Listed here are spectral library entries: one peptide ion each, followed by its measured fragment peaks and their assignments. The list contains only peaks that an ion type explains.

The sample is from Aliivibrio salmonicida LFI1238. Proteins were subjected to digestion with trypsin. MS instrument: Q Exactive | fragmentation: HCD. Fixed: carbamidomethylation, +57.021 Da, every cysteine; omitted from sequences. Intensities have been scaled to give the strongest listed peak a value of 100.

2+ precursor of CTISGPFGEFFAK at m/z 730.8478
102.0553 14 E immonium
120.0810 100 F immonium
127.0867 14 internal GP-CO
129.1025 59 y1-H2O
130.0865 34 y1-NH3
147.1129 57 y1
155.0816 16 internal GP
197.1284 12 internal TI-H2O
200.1395 33 y2-H2O
201.1233 51 y2-NH3
205.0971 9 internal FG
215.1391 15 internal TI
217.1337 46 internal PF-CO
218.1499 59 y2
242.1134 11 internal SGP
245.1290 15 internal PF
302.1499 11 internal GPF
334.1396 10 internal FGE
365.2183 39 y3
431.1926 15 internal PFGE
471.7401 68 y8^2
512.2875 30 y4
641.3292 10 y5
698.3503 72 y6
845.4196 33 y7
942.4723 48 y8
999.4929 47 y9
1086.5251 32 y10
Chance of being right: 99%

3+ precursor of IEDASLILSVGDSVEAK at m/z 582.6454
129.1024 73 y1-H2O
130.0863 21 y1-NH3
147.1129 30 y1
200.1389 17 y2-H2O
201.1235 42 y2-NH3
215.1391 32 a2
218.1499 35 y2
243.1341 33 b2
254.1499 19 internal ASL-H2O
272.1608 14 internal ASL
329.1817 23 y3-H2O
347.1931 18 y3
358.1601 14 b3
387.1877 18 internal DASL
498.2212 21 b5-H2O
516.2285 16 b5
533.2934 25 y5
611.3044 28 b6-H2O
629.3146 41 b6
648.3196 14 y6
705.3416 100 y7
742.3998 15 b7
804.4110 28 y8
891.4418 44 y9
1004.5287 14 y10
Chance of being right: 99%

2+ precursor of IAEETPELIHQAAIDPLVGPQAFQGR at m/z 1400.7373
199.1074 2 internal TP
201.0867 2 internal AE
227.1022 7 internal PE
232.1400 3 y2
266.1244 4 internal HQ
314.1704 2 b3
330.1289 2 internal AEE
340.1862 10 internal PEL
342.1291 2 internal EET-H2O
360.1393 2 internal EET
360.1984 2 y3
408.1989 2 internal HQAA
431.1766 2 internal AEET
441.2340 2 internal TPEL
443.2126 1 b4
453.2703 4 internal PELI
507.2673 3 y4
526.2504 3 b5-H2O
544.2607 3 b5
578.3040 3 y5
590.3289 2 internal PELIH
718.3871 2 internal PELIHQ
752.3456 2 b7-H2O
770.3558 3 b7
803.4144 6 y7
843.4094 2 y8-NH3
860.4359 23 y8
865.4277 2 b8-H2O
883.4395 5 b8
902.9757 2 y17^2
959.5047 6 y9
978.5137 1 b9-H2O
996.5244 3 b9
1129.1075 3 y21^2
1133.5835 7 b10
1152.6172 4 y11-NH3
1169.6412 100 y11
1261.6412 7 b11
1284.6685 11 y12
1332.6785 6 b12
1391.7311 1 precursor-H2O^2
1392.2263 3 precursor-NH3^2
1397.7549 6 y13
1403.7151 5 b13
1468.7898 7 y14
1516.8002 5 b14
1539.8267 11 y15
1613.8171 2 b15-H2O
1614.8118 3 b15-NH3
1631.8264 19 b15
1650.8635 3 y16-NH3
1667.8846 7 y16
1804.9438 13 y17
1918.0283 4 y18
1941.0323 3 b18
2257.2102 2 y21
Chance of being right: 99%

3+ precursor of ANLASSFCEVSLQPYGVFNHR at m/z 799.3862
169.0607 16 b2-NH3
173.1284 7 internal SL-CO
175.1189 14 y1
185.1284 3 internal LA
186.0873 72 b2
200.1392 4 internal NL-CO
201.1233 6 internal SL
228.1342 5 internal NL
233.1284 7 internal PY-CO
242.1495 3 internal LQ
254.1497 13 internal LAS-H2O
261.1234 3 internal PY
271.1762 5 a3
272.1605 4 internal LAS
282.1443 3 b3-NH3
290.0803 13 internal CE
299.1712 34 b3
308.1063 3 internal FC
312.1775 6 y2
329.1822 3 internal SLQ
353.1820 3 b4-NH3
370.2076 5 b4
389.1487 9 internal CEV
426.2208 5 y3
437.1487 5 internal FCE
495.2511 8 y8^2
524.1813 3 internal SFCE
536.2170 3 internal FCEV
573.2898 13 y4
672.3586 3 y5
729.3789 17 y6
892.4447 7 y7
972.4725 7 y8-NH3
989.4948 100 y8
1013.9762 2 y17^2
1049.4958 3 y18^2
1100.5282 7 y9-NH3
1117.5533 20 y9
1230.6387 9 y10
1300.6460 5 y11-NH3
1317.6696 23 y11
1416.7430 6 y12
1545.7810 3 y13
1546.7894 3 y13 iso1
Chance of being right: 99%